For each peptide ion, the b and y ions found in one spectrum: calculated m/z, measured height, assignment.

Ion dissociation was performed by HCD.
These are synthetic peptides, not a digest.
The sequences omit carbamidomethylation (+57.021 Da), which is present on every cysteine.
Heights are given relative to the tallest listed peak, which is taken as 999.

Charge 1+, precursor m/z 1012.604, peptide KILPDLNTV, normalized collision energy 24
355.270 26 [b3]
452.323 8 [b4]
567.350 223 [b5]
658.341 999 [y6]
680.434 227 [b6]
771.425 387 [y7]
794.477 174 [b7]
884.509 59 [y8]
895.525 225 [b8]

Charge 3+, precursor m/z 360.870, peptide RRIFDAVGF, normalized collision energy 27
166.086 505 [y1]
223.108 230 [y2]
344.698 999 [b5^2]
380.217 585 [b6^2]
429.751 210 [b7^2]
458.262 440 [b8^2]
759.426 74 [b6]

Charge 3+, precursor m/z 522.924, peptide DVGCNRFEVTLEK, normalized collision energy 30
147.113 91 [y1]
215.103 82 [b2]
276.155 48 [y2]
389.239 36 [y3]
490.287 44 [y4]
568.309 40 [y9^2]
589.356 22 [y5]
648.324 51 [y10^2]
676.835 999 [y11^2]
865.467 5 [y7]

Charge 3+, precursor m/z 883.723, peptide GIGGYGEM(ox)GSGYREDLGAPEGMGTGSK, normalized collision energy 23
147.113 20 [y1]
171.113 231 [b2]
228.134 68 [b3]
285.156 135 [b4]
291.166 40 [y3]
392.214 21 [y4]
432.200 333 [y9^2]
448.219 155 [b5]
449.235 88 [y5]
467.719 44 [y10^2]
505.241 38 [b6]
552.771 18 [y12^2]
634.283 58 [b7]
637.297 115 [y7]
651.283 20 [b13^2]
715.804 34 [b14^2]
752.857 92 [y15^2]
766.340 89 [y8]
773.317 152 [b15^2]
781.319 62 [b8]
829.859 117 [b16^2]
834.388 42 [y16^2]
838.340 26 [b9]
858.370 53 [b17^2]
862.899 149 [y17^2]
863.393 999 [y9]
893.889 229 [b18^2]
906.415 101 [y18^2]
934.430 77 [y10]
934.926 352 [y19^2]
991.451 260 [y11]
1006.936 33 [b20^2]
1008.443 310 [y20^2]
1072.965 132 [y21^2]
1101.476 810 [y22^2]
1104.535 68 [y12]
1183.007 176 [y23^2]
1208.513 124 [b25^2]
1211.518 106 [y24^2]
1219.562 41 [y13]
1240.029 613 [y25^2]

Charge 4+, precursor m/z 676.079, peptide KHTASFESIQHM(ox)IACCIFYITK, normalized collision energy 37
147.113 582 [y1]
248.160 971 [y2]
266.161 285 [b2]
361.245 475 [y3]
401.198 103 [b7^2]
422.879 76 [b11^3]
438.246 99 [b4]
471.891 347 [b12^3]
524.308 478 [y4]
525.278 204 [b5]
565.285 82 [b10^2]
633.815 273 [b11^2]
634.309 325 [y15^3]
671.376 999 [y5]
707.333 619 [b12^2]
726.346 93 [y17^3]
763.875 212 [b13^2]
784.460 245 [y6]
799.393 319 [b14^2]
801.389 161 [b7]
888.421 169 [b8]
944.491 126 [y7]
1001.505 197 [b9]
1104.522 137 [y8]

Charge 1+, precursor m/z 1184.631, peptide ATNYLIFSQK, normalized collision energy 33
275.171 119 [y2]
287.135 393 [b3]
362.203 463 [y3]
450.198 783 [b4]
509.272 999 [y4]
563.282 818 [b5]
622.356 453 [y5]
676.366 384 [b6]
735.440 206 [y6]

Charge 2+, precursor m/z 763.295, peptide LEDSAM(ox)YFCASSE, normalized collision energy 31
148.060 991 [y1]
235.092 999 [y2]
243.134 292 [b2]
322.124 196 [y3]
358.161 165 [b3]
393.162 70 [y4]
445.193 61 [b4]
516.230 89 [b5]
553.192 174 [y5]
663.265 239 [b6]
700.261 71 [y6]
826.329 274 [b7]
973.397 115 [b8]

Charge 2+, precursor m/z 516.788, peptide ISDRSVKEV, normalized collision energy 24
118.086 14 [y1]
201.123 29 [b2]
247.129 118 [y2]
359.216 39 [y6^2]
375.224 81 [y3]
393.727 104 [b7^2]
458.248 999 [b8^2]
460.246 97 [y8^2]
658.352 165 [b6]
717.425 23 [y6]
786.447 517 [b7]
832.452 26 [y7]
915.489 21 [b8]
919.484 58 [y8]

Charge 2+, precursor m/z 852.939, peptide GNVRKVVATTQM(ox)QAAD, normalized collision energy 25
404.178 72 [y4]
427.241 62 [b4]
551.213 62 [y5]
651.353 135 [b12^2]
654.405 197 [b6]
715.383 517 [b13^2]
750.901 861 [b14^2]
753.473 369 [b7]
786.420 999 [b15^2]
824.510 286 [b8]
881.367 102 [y8]
925.558 139 [b9]
952.404 91 [y9]
1051.472 122 [y10]
1154.664 238 [b11]
1301.699 142 [b12]

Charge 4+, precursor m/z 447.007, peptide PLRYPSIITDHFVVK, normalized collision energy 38
147.113 999 [y1]
173.128 428 [y3^2]
184.126 126 [b3^2]
211.144 250 [b2]
246.181 448 [y2]
265.658 215 [b4^2]
314.184 54 [b5^2]
315.192 161 [y5^2]
345.250 193 [y3]
357.700 295 [b6^2]
367.245 593 [b3]
372.706 68 [y6^2]
414.242 188 [b7^2]
419.240 42 [y11^3]
423.229 155 [y7^2]
431.903 122 [b11^3]
470.784 120 [b8^2]
479.771 100 [y8^2]
492.318 362 [y4]
530.309 493 [b4]
578.822 180 [b10^2]
627.361 78 [b5]
628.356 56 [y11^2]
629.377 226 [y5]
647.351 192 [b11^2]
714.393 673 [b6]
744.404 136 [y6]
827.477 630 [b7]
845.452 246 [y7]
940.561 101 [b8]
958.536 175 [y8]
1156.636 313 [b10]

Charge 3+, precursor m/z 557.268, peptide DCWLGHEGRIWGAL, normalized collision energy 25
132.102 319 [y1]
203.139 58 [y2]
260.160 12 [y3]
276.065 333 [b2]
385.158 6 [b6^2]
446.240 19 [y4]
451.248 6 [y8^2]
462.144 72 [b3]
519.778 72 [y9^2]
548.288 321 [y10^2]
556.241 34 [b9^2]
575.228 16 [b4]
604.830 265 [y11^2]
612.783 38 [b10^2]
697.870 999 [y12^2]
705.822 49 [b11^2]
734.333 324 [b12^2]
769.852 548 [b13^2]
772.446 66 [y7]
777.885 24 [y13^2]
898.351 6 [b7]
901.489 73 [y8]
1095.569 43 [y10]
1224.558 6 [b10]

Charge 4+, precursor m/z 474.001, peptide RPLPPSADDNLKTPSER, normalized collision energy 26
175.119 38 [y1]
232.653 91 [b4^2]
244.627 24 [y4^2]
254.161 195 [b2]
281.179 11 [b5^2]
295.151 13 [y5^2]
304.162 3 [y2]
324.695 11 [b6^2]
359.198 4 [y6^2]
367.245 999 [b3]
391.194 9 [y3]
392.195 3 [y10^3]
415.740 3 [y7^2]
464.298 43 [b4]
472.762 32 [y8^2]
477.235 39 [y13^3]
488.246 155 [y4]
509.586 174 [y14^3]
530.275 53 [y9^2]
547.281 5 [y15^3]
587.789 112 [y10^2]
589.294 140 [y5]
623.307 161 [y11^2]
648.383 21 [b6]
666.823 340 [y12^2]
715.350 531 [y13^2]
717.389 54 [y6]
763.876 12 [y14^2]
830.473 12 [y7]
944.516 8 [y8]
1059.543 7 [y9]
1174.570 4 [y10]
1332.639 3 [y12]

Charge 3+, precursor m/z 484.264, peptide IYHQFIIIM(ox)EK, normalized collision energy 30
147.113 186 [y1]
276.155 123 [y2]
277.155 21 [b2]
325.183 35 [y5^2]
345.174 31 [b5^2]
414.214 195 [b3]
423.191 519 [y3]
455.259 18 [y7^2]
519.289 68 [y8^2]
536.275 879 [y4]
542.272 314 [b4]
587.818 157 [y9^2]
588.318 40 [b9^2]
649.359 999 [y5]
669.350 137 [y10^2]
689.341 938 [b5]
762.443 115 [y6]
802.425 370 [b6]
909.511 58 [y7]
1037.570 94 [y8]